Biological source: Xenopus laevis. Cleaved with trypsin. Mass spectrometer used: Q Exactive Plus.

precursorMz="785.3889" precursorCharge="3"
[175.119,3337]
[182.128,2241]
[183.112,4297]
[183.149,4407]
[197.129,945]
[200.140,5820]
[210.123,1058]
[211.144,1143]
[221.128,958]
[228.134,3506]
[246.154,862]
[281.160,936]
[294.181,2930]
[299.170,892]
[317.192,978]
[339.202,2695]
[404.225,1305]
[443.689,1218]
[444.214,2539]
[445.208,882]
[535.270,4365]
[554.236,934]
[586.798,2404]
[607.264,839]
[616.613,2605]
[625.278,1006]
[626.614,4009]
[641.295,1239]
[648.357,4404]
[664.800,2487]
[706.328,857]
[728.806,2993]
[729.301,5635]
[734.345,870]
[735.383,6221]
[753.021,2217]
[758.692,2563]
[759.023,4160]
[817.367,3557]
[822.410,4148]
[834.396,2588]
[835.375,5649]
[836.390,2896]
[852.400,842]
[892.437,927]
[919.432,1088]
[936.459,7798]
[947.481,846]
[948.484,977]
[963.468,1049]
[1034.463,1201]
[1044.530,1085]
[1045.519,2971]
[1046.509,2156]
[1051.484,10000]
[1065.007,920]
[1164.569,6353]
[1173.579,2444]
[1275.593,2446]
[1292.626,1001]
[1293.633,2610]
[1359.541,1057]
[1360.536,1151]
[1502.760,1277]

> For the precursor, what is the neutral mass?
2353.145 Da, calculated as (m/z − 1.00728) × 3.

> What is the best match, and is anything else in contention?
QVAPMHSTPIQLDNSSLMSAAR
ID confidence: very strong

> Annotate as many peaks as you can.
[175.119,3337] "y1+"
[182.128,2241] "none"
[183.112,4297] "none"
[183.149,4407] "internal-PI-CO"
[197.129,945] "none"
[200.140,5820] "a2+"
[210.123,1058] "b2-H2O+"
[211.144,1143] "internal-PI"
[221.128,958] "none"
[228.134,3506] "b2+"
[246.154,862] "y2+"
[281.160,936] "b3-H2O+"
[294.181,2930] "none"
[299.170,892] "b3+"
[317.192,978] "y3+"
[339.202,2695] "internal-PIQ"
[404.225,1305] "y4+"
[443.689,1218] "none"
[444.214,2539] "none"
[445.208,882] "none"
[535.270,4365] "y5+"
[554.236,934] "internal-PMHST"
[586.798,2404] "b11-H2O++"
[607.264,839] "none"
[616.613,2605] "none"
[625.278,1006] "none"
[626.614,4009] "none"
[641.295,1239] "none"
[648.357,4404] "y6+"
[664.800,2487] "none"
[706.328,857] "none"
[728.806,2993] "none"
[729.301,5635] "none"
[734.345,870] "none"
[735.383,6221] "y7+"
[753.021,2217] "none"
[758.692,2563] "none"
[759.023,4160] "none"
[817.367,3557] "none"
[822.410,4148] "y8+"
[834.396,2588] "b8-H2O+"
[835.375,5649] "b8-NH3+"
[836.390,2896] "none"
[852.400,842] "b8+"
[892.437,927] "none"
[919.432,1088] "y9-NH3+"
[936.459,7798] "y9+"
[947.481,846] "none"
[948.484,977] "none"
[963.468,1049] "none"
[1034.463,1201] "y10-NH3+"
[1044.530,1085] "b10-H2O+"
[1045.519,2971] "b10-NH3+"
[1046.509,2156] "b20-NH3++"
[1051.484,10000] "y10+"
[1065.007,920] "none"
[1164.569,6353] "y11+"
[1173.579,2444] "b11-NH3+"
[1275.593,2446] "y12-NH3+"
[1292.626,1001] "y12+"
[1293.633,2610] "none"
[1359.541,1057] "none"
[1360.536,1151] "none"
[1502.760,1277] "y14+"

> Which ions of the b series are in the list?
b2, b3 and b8.

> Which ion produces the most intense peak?
The ion observed at m/z 1051.484 is y10+. It represents the last 10 residues (DNSSLMSAAR), charge 1+.

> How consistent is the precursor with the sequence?
A theoretical m/z of 785.3912 puts the error at -3.0 ppm.

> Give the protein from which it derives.
Kinesin-like protein KIF15-B (kif15-b, Q498L9), residues 566 to 587; it is shared, with other genes numbering 1.